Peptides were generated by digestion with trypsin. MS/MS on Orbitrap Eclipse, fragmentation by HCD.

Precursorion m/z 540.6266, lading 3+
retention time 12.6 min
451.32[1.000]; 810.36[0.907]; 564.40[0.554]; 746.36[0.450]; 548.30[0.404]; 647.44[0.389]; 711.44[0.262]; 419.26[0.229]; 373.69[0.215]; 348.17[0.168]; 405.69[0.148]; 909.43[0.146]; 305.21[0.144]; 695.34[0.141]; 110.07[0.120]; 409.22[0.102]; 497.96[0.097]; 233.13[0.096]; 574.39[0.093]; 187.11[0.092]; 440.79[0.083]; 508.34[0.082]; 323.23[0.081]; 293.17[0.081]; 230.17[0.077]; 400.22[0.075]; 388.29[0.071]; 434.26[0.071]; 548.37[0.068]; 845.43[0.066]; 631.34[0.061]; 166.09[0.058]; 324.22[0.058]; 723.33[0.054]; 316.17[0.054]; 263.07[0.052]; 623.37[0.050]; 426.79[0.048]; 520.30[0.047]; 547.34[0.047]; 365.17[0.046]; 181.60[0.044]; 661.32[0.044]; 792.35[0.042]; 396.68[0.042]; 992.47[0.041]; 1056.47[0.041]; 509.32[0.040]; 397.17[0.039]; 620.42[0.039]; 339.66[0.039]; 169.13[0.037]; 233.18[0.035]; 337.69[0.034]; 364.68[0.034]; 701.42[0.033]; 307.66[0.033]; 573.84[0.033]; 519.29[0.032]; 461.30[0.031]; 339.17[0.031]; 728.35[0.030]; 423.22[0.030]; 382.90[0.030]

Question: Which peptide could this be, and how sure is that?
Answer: (+304.21)-NEM(+15.99)DVM(+15.99)IK(+304.21)
Reliability: 99%

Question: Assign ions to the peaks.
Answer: y1 = 451.32; b4 = 810.36; y2 = 564.40; b4-CH4SO = 746.36; b2 = 548.30; y3-CH4SO = 647.44; y3 = 711.44; b1 = 419.26; b5 = 909.43; intact tag = 305.21; b3 = 695.34; b5-CH4SO = 845.43; b3-CH4SO = 631.34; int(M(+15.99)D) = 263.07; a2 = 520.30; b4-H2O = 792.35; b6-CH4SO = 992.47; b6 = 1056.47; prec-CH4SO 3+ = 519.29

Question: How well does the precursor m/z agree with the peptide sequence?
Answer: Calc. m/z 540.6258, error +1.5 ppm.

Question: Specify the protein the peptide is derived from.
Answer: Inositol monophosphatase 1 (Impa1, O55023), residues 29 to 36.

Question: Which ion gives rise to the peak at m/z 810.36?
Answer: m/z 810.36 = b4; the first 4 residues (NEMD), charge 1+.